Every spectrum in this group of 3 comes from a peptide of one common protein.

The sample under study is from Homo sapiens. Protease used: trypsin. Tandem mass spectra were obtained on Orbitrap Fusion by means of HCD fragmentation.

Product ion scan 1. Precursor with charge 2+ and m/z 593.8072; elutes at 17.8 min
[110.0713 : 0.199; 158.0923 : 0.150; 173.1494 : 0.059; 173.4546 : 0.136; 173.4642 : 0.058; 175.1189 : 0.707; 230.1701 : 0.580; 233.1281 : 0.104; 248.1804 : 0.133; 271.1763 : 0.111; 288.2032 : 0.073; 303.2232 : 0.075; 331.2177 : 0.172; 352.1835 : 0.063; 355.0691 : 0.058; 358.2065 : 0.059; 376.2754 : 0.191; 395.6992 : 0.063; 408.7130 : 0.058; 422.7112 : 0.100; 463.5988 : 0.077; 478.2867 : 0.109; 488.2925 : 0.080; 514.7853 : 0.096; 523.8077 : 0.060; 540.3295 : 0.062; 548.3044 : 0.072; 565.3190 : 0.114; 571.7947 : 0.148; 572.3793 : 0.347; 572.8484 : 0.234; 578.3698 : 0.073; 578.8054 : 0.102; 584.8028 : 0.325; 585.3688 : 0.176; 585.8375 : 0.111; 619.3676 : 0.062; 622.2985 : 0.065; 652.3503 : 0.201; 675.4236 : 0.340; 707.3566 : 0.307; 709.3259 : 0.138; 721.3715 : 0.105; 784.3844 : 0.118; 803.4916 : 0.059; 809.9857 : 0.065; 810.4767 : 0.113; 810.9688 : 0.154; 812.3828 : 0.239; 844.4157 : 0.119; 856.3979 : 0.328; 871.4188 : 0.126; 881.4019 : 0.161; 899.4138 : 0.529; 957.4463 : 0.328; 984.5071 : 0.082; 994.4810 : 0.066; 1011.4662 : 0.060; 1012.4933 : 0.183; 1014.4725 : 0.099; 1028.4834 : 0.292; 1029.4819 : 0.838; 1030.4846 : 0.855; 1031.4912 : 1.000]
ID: [TMT6plex]-TFSSC[Carbamidomethyl]SLR
Chance of being right: 0.99
Runners-up: none
Assigned peaks:
158.09  y1-NH3
175.12  y1
230.17  intact tag
271.18  y2-NH3
288.20  y2
303.22  a1
331.22  b1
358.21  y3-NH3
478.29  b2
565.32  b3
584.80  parent-H2O++
622.30  y5
652.35  b4
709.33  y6
784.38  a5
812.38  b5
856.40  y7
871.42  a6
881.40  b6-H2O
899.41  b6
984.51  a7
994.48  b7-H2O
1012.49  b7
Probable co-eluting peptide: [TMT6plex]-NTFDHPYPTTK[TMT6plex], charge 3, m/z 593.66; its peaks: y1 376.28, y3 578.37, y4 675.42, b4 707.36, b5 844.42

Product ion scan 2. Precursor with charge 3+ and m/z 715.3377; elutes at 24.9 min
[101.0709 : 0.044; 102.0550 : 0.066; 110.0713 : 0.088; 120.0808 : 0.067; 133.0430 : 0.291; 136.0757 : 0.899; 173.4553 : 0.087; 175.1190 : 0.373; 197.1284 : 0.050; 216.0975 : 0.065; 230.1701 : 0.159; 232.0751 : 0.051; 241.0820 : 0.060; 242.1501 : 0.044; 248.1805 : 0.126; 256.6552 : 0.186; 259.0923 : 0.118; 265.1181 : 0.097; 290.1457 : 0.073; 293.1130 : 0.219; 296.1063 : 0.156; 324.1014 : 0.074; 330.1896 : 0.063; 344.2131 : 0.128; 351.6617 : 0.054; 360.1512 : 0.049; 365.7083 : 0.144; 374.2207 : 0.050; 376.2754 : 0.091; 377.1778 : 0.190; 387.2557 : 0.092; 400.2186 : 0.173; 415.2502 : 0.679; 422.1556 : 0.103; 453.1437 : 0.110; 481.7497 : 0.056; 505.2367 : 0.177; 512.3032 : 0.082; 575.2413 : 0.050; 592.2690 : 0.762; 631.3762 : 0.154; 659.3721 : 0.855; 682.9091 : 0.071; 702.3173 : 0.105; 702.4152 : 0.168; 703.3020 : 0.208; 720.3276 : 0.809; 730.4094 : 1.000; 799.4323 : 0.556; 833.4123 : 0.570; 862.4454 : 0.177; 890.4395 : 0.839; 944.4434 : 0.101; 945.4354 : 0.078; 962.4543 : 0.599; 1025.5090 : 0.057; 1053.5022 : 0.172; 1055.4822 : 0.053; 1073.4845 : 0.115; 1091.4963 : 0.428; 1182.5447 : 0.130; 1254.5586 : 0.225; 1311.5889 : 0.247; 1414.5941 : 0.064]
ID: [TMT6plex]-NAPFAC[Carbamidomethyl]YEEIQSQSDR
Chance of being right: 0.99
Runners-up: none
Assigned peaks:
101.07  imm(Q)
102.06  imm(E)
120.08  imm(F)
133.04  imm(C(cam))
136.08  imm(Y)
175.12  y1
216.10  int QS
230.17  intact tag
232.08  int AC[Carbamidomethyl]
241.08  int EE-H2O
242.15  int IQ
259.09  int EE
265.12  int YE-CO
290.15  y2
293.11  int YE
296.11  int C[Carbamidomethyl]Y-CO
324.10  int C[Carbamidomethyl]Y
344.21  b1
351.66  y6-H2O++
360.15  y3-NH3
377.18  y3
387.26  a2
415.25  b2
422.16  int YEE
453.14  int C[Carbamidomethyl]YE
505.24  y4
512.30  b3
575.24  y5-NH3
592.27  y5
631.38  a4
659.37  b4
702.32  y6-H2O
702.42  a5
703.30  y6-NH3
720.33  y6
730.41  b5
833.41  y7
862.45  a6
890.44  b6
944.44  y8-H2O
945.44  y8-NH3
962.45  y8
1025.51  a7
1053.50  b7
1073.48  y9-H2O
1091.50  y9
1182.54  b8
1254.56  y10
1311.59  b9
1414.59  y11

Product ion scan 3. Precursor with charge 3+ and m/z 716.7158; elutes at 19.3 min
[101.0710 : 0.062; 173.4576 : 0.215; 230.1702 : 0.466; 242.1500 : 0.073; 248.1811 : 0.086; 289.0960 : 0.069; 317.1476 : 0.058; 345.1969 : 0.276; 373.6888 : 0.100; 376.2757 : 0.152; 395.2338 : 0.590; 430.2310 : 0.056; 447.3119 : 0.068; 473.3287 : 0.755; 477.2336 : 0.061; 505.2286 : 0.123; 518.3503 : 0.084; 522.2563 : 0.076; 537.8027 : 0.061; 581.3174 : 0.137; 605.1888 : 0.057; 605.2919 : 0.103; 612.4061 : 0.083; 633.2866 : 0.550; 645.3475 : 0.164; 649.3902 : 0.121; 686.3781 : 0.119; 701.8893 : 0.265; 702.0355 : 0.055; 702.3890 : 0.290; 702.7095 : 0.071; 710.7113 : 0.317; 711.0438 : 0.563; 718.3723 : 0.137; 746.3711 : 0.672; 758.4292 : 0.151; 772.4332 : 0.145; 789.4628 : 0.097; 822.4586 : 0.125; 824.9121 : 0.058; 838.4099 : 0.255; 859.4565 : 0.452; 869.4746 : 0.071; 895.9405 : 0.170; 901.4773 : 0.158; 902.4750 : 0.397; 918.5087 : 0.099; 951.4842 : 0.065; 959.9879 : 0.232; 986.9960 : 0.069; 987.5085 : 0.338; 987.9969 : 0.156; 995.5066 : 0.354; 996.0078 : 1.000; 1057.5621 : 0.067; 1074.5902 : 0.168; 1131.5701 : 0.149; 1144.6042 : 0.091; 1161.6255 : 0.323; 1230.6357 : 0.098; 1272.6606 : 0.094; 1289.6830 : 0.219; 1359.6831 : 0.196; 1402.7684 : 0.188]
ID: [TMT6plex]-DC[Carbamidomethyl]QILQSGVEC[Carbamidomethyl]RPK[TMT6plex]
Chance of being right: 0.99
Runners-up: none
Assigned peaks:
101.07  imm(Q)
230.17  intact tag
242.15  int QI
289.10  int C[Carbamidomethyl]Q
345.20  b1
376.28  y1
395.23  y4++
473.33  y2
477.23  a2
505.23  b2
537.80  y7++
581.32  y8++
605.29  a3
612.41  y3-NH3
633.29  b3
645.35  y9++
701.89  y10++
702.39  y10++ isotope
710.71  parent-H2O+++
711.04  parent-NH3+++
718.37  a4
746.37  b4
758.43  y11++
772.43  y4-NH3
789.46  y4
822.46  y12++
838.41  b12++
859.46  b5
901.48  y5-NH3
902.48  y13++
918.51  y5
987.51  b6
1057.56  y7-NH3
1074.59  y7
1131.57  b8
1144.60  y8-NH3
1161.63  y8
1230.64  b9
1272.66  y9-NH3
1289.68  y9
1359.68  b10
1402.77  y10

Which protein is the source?
Disintegrin and metalloproteinase domain-containing protein 32 (ADAM32, Q8TC27).

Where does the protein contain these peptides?
TFSSCSLR (358-365), DCQILQSGVECRPK (440-453), NAPFACYEEIQSQSDR (512-527).

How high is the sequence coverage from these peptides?
Sequence coverage is 5% (38 of 787 residues).